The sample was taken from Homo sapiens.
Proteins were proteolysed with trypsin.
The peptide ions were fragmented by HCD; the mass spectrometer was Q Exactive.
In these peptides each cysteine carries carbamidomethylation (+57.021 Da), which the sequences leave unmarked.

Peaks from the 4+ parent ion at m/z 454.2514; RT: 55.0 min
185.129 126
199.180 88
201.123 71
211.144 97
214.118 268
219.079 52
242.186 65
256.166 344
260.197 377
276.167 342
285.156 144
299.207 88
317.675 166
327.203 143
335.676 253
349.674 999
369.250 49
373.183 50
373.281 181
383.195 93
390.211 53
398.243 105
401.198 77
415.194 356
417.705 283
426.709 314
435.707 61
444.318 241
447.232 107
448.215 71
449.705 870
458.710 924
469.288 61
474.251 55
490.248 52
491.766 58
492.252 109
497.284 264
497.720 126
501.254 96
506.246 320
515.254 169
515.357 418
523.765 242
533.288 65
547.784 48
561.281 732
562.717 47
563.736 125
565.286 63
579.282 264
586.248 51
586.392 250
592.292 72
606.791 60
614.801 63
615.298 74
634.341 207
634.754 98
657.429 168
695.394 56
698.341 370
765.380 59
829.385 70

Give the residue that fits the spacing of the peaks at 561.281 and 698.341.
Observed 137.060, residue mass 137.059, matched to histidine (H).

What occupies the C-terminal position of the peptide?
Lysine, i.e. K.

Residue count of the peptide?
17 amino acid residues.

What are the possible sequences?
RM[Oxidation]SVAHMSLQAAAALLK
Est. probability: 99%

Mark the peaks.
185.129 is int. AL; 201.123 is int. SL; 214.118 is int. AAA; 219.079 is int. MS; 242.186 is y2-H2O; 256.166 is int. AAL; 260.197 is y2; 285.156 is int. AAAA; 327.203 is int. AAAL; 349.674 is b6++; 369.250 is int. AALL; 373.281 is y3; 415.194 is b7++; 444.318 is y4; 449.705 is b8-H2O++; 458.710 is b8++; 490.248 is b4; 497.284 is b5-CH4SO; 506.246 is b9-H2O++; 515.254 is b9++; 515.357 is y5; 533.288 is a5; 561.281 is b5; 579.282 is b10++; 586.392 is y6; 614.801 is b11++; 615.298 is b11++ isotope; 634.341 is b6-CH4SO; 657.429 is y7; 698.341 is b6; 765.380 is b7-CH4SO; 829.385 is b7

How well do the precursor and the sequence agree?
The mass error is +3.4 ppm, as the calculated m/z is 454.2498.

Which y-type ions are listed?
y2, y3, y4, y5, y6 and y7.